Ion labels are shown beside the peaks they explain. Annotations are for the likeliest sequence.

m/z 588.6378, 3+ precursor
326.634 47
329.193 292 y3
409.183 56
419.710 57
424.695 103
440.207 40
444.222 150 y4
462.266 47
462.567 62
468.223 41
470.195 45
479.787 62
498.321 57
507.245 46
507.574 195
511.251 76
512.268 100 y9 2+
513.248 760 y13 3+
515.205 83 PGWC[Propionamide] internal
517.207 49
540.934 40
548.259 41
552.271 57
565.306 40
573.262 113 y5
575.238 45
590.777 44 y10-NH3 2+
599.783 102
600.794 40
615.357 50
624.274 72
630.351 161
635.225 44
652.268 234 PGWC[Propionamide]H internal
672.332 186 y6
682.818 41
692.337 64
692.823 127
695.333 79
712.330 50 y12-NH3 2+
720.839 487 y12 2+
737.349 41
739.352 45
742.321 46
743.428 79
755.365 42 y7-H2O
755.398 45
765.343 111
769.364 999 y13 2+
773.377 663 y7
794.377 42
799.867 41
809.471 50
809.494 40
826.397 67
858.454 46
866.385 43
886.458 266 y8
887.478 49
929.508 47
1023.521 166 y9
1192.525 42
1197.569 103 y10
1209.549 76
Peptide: LLPGWC[Propionamide]HLTVEDGPR
How sure: 99%
Elemental formula: C79H122N22O22S
Calculated mass: 1762.8825 Da
Error: +5.2 ppm
Explained intensity: 62%
Bond coverage: 10 of 14
Specificity: one end was not made by the enzyme

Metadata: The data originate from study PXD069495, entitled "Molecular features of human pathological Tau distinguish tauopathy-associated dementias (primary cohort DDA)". The sample was taken from Homo sapiens. Protease used: trypsin. Analysis was carried out on timsTOF Pro.